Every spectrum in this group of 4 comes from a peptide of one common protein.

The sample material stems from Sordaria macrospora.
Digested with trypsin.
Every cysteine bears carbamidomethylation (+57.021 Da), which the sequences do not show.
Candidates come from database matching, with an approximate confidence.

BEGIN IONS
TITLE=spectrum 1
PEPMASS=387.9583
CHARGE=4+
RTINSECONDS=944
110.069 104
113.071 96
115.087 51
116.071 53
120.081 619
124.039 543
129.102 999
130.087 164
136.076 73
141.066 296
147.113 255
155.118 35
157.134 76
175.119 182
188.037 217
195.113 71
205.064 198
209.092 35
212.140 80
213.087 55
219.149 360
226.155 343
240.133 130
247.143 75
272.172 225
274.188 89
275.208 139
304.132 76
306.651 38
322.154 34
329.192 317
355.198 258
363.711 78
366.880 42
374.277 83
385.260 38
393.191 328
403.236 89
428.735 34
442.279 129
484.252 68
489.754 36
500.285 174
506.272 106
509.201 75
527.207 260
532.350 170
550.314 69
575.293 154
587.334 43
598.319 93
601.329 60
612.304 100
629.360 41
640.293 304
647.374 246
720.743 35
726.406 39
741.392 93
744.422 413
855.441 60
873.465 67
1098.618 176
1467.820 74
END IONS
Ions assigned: 120.081: Imm-F, 129.102: y1-H2O, 130.087: y1-NH3, 141.066: b2-CH4SO, 147.113: y1, 205.064: b2, 240.133: b3-CH4SO, 275.208: y2, 304.132: b3, 355.198: internal PKE, 363.711: y7-H2O^2, 366.880: y10^3, 374.277: y3, 532.350: y5, 598.319: internal PN[Deamidated]GTVK, 629.360: y6-H2O, 647.374: y6, 726.406: y7-H2O, 741.392: b7-CH4SO, 744.422: y7, 873.465: y8, 1098.618: y10
Ranking: {"GM[Oxidation]VFPKEPN[Deamidated]GTVKK": "high, 99%"}

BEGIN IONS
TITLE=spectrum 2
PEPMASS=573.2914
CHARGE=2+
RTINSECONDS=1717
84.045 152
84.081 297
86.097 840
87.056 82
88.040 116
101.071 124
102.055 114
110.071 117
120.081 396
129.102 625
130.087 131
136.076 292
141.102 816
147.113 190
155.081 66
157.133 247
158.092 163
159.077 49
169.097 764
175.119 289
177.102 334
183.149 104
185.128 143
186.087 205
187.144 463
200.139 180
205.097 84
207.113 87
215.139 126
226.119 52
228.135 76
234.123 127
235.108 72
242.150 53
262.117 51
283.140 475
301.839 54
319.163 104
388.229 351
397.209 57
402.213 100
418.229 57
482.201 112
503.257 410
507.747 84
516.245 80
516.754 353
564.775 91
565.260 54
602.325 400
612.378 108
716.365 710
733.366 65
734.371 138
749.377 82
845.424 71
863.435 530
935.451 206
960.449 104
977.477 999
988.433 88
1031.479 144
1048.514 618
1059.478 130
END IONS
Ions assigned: 87.056: Imm-N, 88.040: Imm-D, 120.081: Imm-F, 141.102: a2, 158.092: y1-NH3, 169.097: b2, 175.119: y1, 186.087: internal AN, 234.123: internal NF-CO, 262.117: internal NF, 283.140: b3, 388.229: y3, 503.257: y4, 516.245: y9-NH3^2, 564.775: precursor-NH3^2, 602.325: y5, 716.365: y6, 845.424: y7-H2O, 863.435: y7, 960.449: y8-NH3, 977.477: y8, 1048.514: y9
Ranking: {"PANFNVDNVR": "high, 99%"}

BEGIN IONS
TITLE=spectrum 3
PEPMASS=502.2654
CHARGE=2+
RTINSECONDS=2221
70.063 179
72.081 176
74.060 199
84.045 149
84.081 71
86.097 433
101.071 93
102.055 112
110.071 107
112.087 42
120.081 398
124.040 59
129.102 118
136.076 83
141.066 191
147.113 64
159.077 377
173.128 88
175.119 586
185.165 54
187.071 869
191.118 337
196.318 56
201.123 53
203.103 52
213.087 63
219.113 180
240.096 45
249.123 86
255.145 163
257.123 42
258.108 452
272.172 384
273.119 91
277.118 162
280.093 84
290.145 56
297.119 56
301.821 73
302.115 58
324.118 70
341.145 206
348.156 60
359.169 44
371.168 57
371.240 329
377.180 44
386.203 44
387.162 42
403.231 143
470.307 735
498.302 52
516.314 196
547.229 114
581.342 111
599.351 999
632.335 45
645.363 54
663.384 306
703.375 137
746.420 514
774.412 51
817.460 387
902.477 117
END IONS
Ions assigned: 72.081: Imm-V, 84.045: Imm-E-H2O, 102.055: Imm-E, 112.087: Imm-R-NH3, 120.081: Imm-F, 159.077: a2, 175.119: y1, 187.071: b2, 191.118: internal AF-CO, 219.113: internal AF, 240.096: b3-H2O, 249.123: internal FE-CO, 255.145: y2-NH3, 258.108: b3, 272.172: y2, 277.118: internal FE, 348.156: internal EAF, 371.240: y3, 387.162: b4-H2O, 470.307: y4, 581.342: y5-H2O, 599.351: y5, 746.420: y6, 817.460: y7
Ranking: {"GEAFEVVPR": "high, 99%"}

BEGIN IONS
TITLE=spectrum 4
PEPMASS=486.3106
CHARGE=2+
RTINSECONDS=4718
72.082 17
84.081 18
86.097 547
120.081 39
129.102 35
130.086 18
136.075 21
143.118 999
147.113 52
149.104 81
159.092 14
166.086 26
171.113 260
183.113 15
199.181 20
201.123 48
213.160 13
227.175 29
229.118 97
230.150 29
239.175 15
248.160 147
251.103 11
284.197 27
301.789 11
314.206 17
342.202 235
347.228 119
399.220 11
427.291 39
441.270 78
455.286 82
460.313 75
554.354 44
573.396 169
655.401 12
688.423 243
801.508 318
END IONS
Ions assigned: 72.082: Imm-V, 84.081: Imm-K-NH3, 86.097: Imm-L/I, 129.102: y1-H2O, 130.086: y1-NH3, 143.118: a2, 147.113: y1, 171.113: b2, 183.113: internal VT-H2O, 199.181: internal IL-CO, 201.123: internal VT, 213.160: internal LV, 227.175: internal IL, 229.118: internal LD, 230.150: y2-H2O, 248.160: y2, 284.197: b3, 314.206: internal LVT, 342.202: internal ILD, 347.228: y3, 399.220: b4, 427.291: internal LLVT, 441.270: internal DLLV, 455.286: internal ILDL, 460.313: y4, 573.396: y5, 688.423: y6, 801.508: y7
Ranking: {"GILDLLVTK": "high, 99%"}

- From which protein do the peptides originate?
  T-complex protein 1 subunit theta (SMACR_01988, A0A8S8ZQT0).

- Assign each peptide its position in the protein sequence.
  PANFNVDNVR (194-203), GMVFPKEPNGTVKK (220-233), GEAFEVVPR (442-450), GILDLLVTK (494-502).

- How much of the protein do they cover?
  42 out of 543 residues (8%).